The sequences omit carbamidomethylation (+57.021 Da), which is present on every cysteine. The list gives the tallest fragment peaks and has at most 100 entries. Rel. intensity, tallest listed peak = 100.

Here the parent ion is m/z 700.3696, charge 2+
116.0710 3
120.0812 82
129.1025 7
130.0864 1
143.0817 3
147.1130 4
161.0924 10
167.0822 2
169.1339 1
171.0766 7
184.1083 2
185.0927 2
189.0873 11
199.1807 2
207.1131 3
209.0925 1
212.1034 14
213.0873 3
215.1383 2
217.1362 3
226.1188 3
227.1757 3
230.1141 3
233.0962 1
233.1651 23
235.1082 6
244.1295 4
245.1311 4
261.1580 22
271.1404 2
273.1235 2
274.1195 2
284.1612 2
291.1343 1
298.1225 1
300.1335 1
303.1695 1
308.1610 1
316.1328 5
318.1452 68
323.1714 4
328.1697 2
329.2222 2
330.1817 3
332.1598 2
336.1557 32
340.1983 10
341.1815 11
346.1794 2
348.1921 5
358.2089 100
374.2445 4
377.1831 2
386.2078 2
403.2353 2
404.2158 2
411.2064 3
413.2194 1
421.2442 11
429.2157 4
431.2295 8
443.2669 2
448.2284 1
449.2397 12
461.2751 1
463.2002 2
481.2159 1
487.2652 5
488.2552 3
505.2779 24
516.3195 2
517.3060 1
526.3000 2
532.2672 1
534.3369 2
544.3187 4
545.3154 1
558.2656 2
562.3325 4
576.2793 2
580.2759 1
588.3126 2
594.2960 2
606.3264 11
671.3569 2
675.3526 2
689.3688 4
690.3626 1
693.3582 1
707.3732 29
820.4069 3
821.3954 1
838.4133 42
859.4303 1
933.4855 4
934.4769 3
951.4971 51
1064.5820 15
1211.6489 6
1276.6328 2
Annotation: 147.1130 = y(1) +K | 261.1580 = y(2) +N | 358.2089 = y(3) +P | 505.2779 = y(4) +F | 606.3264 = y(5) +T | 707.3732 = y(6) +T | 838.4133 = y(7) +M | 951.4971 = y(8) +L | 1064.5820 = y(9) +I | 1211.6489 = y(10) +F | 189.0873 = b(2) +TS | 336.1557 = b(3) +F | 449.2397 = b(4) +I | 693.3582 = b(6) +LM | 129.1025 = y(1)-H2O | 130.0864 = y(1)-NH3 | 244.1295 = y(2)-NH3 | 340.1983 = y(3)-H2O | 341.1815 = y(3)-NH3 | 487.2652 = y(4)-H2O | 488.2552 = y(4)-NH3 | 588.3126 = y(5)-H2O | 689.3688 = y(6)-H2O | 820.4069 = y(7)-H2O | 933.4855 = y(8)-H2O | 934.4769 = y(8)-NH3 | 171.0766 = b(2)-H2O | 318.1452 = b(3)-H2O | 431.2295 = b(4)-H2O | 544.3187 = b(5)-H2O | 675.3526 = b(6)-H2O | 161.0924 = a(2) | 308.1610 = a(3) | 421.2442 = a(4) | 184.1083 = PN-CO internal | 199.1807 = IL-CO internal | 207.1131 = SF-CO internal | 212.1034 = PN internal | 217.1362 = LM-CO internal | 227.1757 = IL internal | 233.0962 = MT internal | 235.1082 = SF internal | 245.1311 = LM internal | 328.1697 = LMT-H2O internal | 330.1817 = SFI-H2O internal | 346.1794 = LMT internal | 348.1921 = SFI internal | 374.2445 = FIL internal | 461.2751 = SFIL internal | 481.2159 = MTTF internal | 120.0812 = imm(F)
Suggested sequence: TSFILMTTFPNK (99%)
Modifications: none
Calculated mass: 1398.7217 Da
Precursor mass error: +2.1 ppm
Source protein: NSFL1 cofactor p47 (NSFL1C, Q9UNZ2)
Taxon: Homo sapiens
Neutral mass: 1398.725 Da
Stretches of unproven order: T1-S2

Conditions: The biological source of the sample is Homo sapiens. Tandem mass spectra were obtained by HCD.